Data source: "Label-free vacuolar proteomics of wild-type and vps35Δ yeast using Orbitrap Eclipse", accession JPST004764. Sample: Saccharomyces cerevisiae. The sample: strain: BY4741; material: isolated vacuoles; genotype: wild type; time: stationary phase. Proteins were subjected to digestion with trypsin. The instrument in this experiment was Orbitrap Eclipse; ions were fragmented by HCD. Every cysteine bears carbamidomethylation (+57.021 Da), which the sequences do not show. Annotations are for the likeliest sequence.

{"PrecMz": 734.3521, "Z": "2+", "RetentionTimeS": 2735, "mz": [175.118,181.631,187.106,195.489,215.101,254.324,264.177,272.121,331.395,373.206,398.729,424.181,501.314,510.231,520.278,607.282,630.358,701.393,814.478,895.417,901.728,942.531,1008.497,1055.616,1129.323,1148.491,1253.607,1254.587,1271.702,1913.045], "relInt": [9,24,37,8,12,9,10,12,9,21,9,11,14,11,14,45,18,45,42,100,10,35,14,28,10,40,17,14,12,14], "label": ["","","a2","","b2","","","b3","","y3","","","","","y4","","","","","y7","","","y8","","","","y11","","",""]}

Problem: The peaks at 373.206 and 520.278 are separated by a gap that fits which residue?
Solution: A gap of 147.072 fits phenylalanine (F), residue mass 147.068.

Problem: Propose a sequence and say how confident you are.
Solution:
1) DVGSTIPYDFPEK (confidence 99%)

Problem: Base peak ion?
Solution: The ion at m/z 895.417 is y7, corresponding to the last 7 residues (PYDFPEK), charge 1+.

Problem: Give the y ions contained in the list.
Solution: y3, y4, y7, y8 and y11.

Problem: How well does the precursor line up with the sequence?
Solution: Calculated m/z: 734.3537; error: -2.2 ppm.